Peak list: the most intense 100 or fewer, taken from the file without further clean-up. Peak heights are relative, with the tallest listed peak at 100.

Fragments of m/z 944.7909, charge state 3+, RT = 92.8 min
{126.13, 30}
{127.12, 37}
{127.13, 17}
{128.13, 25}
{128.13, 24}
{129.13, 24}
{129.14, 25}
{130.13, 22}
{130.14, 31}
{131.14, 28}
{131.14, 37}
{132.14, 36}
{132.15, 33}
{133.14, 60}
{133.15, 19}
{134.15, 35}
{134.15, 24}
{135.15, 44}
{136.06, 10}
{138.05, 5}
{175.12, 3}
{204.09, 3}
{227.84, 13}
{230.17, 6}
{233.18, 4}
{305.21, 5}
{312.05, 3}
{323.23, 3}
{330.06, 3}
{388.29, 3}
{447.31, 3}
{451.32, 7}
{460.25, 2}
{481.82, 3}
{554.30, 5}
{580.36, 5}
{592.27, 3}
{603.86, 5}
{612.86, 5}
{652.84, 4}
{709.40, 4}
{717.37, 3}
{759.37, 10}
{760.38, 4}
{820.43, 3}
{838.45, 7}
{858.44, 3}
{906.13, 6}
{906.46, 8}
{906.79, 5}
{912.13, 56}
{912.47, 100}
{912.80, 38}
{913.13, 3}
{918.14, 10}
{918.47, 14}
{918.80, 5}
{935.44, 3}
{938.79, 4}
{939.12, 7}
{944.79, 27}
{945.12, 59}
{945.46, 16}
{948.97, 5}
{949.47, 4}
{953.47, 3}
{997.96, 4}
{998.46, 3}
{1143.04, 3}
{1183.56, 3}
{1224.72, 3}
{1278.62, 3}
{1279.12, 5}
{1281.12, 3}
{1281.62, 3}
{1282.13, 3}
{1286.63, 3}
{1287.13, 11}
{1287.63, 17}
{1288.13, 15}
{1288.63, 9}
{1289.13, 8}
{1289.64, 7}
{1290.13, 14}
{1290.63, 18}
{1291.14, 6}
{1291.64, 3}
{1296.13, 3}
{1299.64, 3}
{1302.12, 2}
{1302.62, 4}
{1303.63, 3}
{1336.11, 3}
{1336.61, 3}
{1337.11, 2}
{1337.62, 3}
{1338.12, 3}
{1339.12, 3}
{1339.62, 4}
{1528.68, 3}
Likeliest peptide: [TMTpro]-K[TMTpro]RS[Phospho]EDESETEDEEEK[TMTpro] [99%]
Chemical formula: C95[13C]21H190N23[15N]6O49P | Error: -0.8 ppm | Matched intensity: 75% | Bonds covered: 9 of 14 | Protein's organism: Homo sapiens | Observed mass: 2831.351 Da
Peak identities:
126.13	reporter ion
127.12	reporter ion
127.13	reporter ion
128.13	reporter ion
128.13	reporter ion
129.13	reporter ion
129.14	reporter ion
130.13	reporter ion
130.14	reporter ion
131.14	reporter ion
131.14	reporter ion
132.14	reporter ion
132.15	reporter ion
133.14	reporter ion
133.15	reporter ion
134.15	reporter ion
134.15	reporter ion
135.15	reporter ion
305.21	tag ion
447.31	b2^2+
451.32	y1
481.82	b3-H3PO4^2+
580.36	y2
603.86	b5-H3PO4^2+
652.84	b5^2+
709.40	y3
717.37	b6^2+
820.43	y4-H2O
838.45	y4
912.13	prec-H3PO4^3+
912.47	prec-H3PO4^3+ iso1
912.80	prec-H3PO4^3+ iso2
913.13	prec-H3PO4^3+ iso3
938.79	prec-H2O^3+
939.12	prec-H2O^3+ iso1
944.79	prec^3+
945.12	prec^3+ iso1
945.46	prec^3+ iso2
948.97	b11-H3PO4^2+
949.47	b11-H3PO4^2+ iso1
953.47	y5
997.96	b11^2+
998.46	b11^2+ iso1
1183.56	y7
1528.68	y10

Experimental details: Source species: Homo sapiens. The sample: method: TMTpro 18-plex, Orbitrap HCD MS2. The proteins underwent trypsin digestion. Fragmentation method: HCD.